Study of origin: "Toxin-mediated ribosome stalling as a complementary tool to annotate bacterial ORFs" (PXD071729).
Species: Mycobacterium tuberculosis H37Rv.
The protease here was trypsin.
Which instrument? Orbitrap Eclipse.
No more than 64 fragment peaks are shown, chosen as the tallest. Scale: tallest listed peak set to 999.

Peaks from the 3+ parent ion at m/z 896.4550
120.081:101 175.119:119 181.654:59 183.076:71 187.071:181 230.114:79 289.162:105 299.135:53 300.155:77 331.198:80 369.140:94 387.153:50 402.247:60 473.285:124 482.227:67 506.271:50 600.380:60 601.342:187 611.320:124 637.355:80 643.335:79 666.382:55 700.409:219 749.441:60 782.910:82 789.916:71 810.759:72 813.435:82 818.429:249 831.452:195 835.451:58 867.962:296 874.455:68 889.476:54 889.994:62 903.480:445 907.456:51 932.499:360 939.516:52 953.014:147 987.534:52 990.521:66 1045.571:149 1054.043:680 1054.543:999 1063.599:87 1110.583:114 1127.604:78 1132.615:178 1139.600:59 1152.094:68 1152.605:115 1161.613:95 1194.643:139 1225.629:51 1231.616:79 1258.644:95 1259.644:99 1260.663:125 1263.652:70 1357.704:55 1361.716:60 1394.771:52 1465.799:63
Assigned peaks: 175.119 is y(1); 506.271 is y(4); 643.335 is y(5); 813.435 is y(7); 1127.604 is y(10); 1258.644 is y(11); 1357.704 is y(12); 387.153 is b(4); 749.441 is y(7)-CH4SO; 1063.599 is y(10)-CH4SO; 1110.583 is y(10)-NH3; 1194.643 is y(11)-CH4SO; 1465.799 is y(14)-CH4SO; 183.076 is b(2)-H2O; 369.140 is b(4)-H2O; 482.227 is b(5)-H2O; 230.114 is a(3); 1259.644 is y(11) M+1
Leading candidate: EAGELAC[+57.0215]NTLVATVMSNLGLHLAM[+15.9949]R (probable)
Mods: carbamidomethylation on C7 and oxidation on M24; Elemental formula: C112H191N33O37S3; Precursor mass error: +7.1 ppm; Explained intensity: 18%; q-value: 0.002
Looks chimeric with: TQIADRPARPDETLAVAVSDITQSLTMVQAINR, 4+, precursor 895.97. Ions: 289.162 is y(2); 402.247 is y(3); 473.285 is y(4); 601.342 is y(5); 700.409 is y(6); 831.452 is y(7); 932.499 is y(8); 1132.615 is y(10); 1361.716 is y(12)